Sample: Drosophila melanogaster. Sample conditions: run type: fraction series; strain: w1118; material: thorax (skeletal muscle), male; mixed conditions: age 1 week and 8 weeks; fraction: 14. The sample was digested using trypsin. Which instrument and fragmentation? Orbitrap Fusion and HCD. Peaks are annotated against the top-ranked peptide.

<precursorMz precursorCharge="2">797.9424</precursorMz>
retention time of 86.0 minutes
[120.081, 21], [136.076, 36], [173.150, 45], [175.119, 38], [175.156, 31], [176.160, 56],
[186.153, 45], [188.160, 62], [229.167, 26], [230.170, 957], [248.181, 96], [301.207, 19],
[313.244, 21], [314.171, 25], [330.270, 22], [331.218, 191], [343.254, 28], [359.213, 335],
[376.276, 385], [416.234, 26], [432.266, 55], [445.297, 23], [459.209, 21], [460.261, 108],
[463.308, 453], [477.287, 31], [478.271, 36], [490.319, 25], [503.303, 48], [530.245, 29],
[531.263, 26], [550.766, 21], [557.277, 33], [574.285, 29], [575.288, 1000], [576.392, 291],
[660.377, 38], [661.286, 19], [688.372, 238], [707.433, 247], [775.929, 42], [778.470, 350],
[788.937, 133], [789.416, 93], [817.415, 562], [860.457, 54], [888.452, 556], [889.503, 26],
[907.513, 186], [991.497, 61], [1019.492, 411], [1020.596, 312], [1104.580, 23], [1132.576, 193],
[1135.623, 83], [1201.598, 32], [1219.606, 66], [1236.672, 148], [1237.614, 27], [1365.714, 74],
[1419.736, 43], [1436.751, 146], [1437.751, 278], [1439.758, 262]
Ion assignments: y1 +K(+229.16) (376.276); y2 +S (463.308); y3 +L (576.392); y4 +M (707.433); y5 +A (778.470); y6 +E (907.513); y7 +L (1020.596); y8 +D (1135.623); y9 +T (1236.672); b1 +(+229.16)-E (359.213); b2 +T (460.261); b3 +D (575.288); b4 +L (688.372); b5 +E (817.415); b6 +A (888.452); b7 +M (1019.492); b8 +L (1132.576); b9 +S (1219.606); y2-H2O (445.297); y6-H2O (889.503); b3-H2O (557.277); b9-H2O (1201.598); a1 (331.218); a2 (432.266); a4 (660.377); a5 (789.416); a6 (860.457); a7 (991.497); a8 (1104.580); prec-H2O^2 (788.937); internal-LEA (314.171); internal-TDLE (459.209); intact tag (230.170)
Call: (+229.16)-ETDLEAMLSK(+229.16)
P(correct): 0.99
Molecular formula: C63[13C]8H121N13[15N]2O23S; Calculated mass: 1593.8690 Da; Precursor error: +0.8 ppm; Protein's organism: Drosophila melanogaster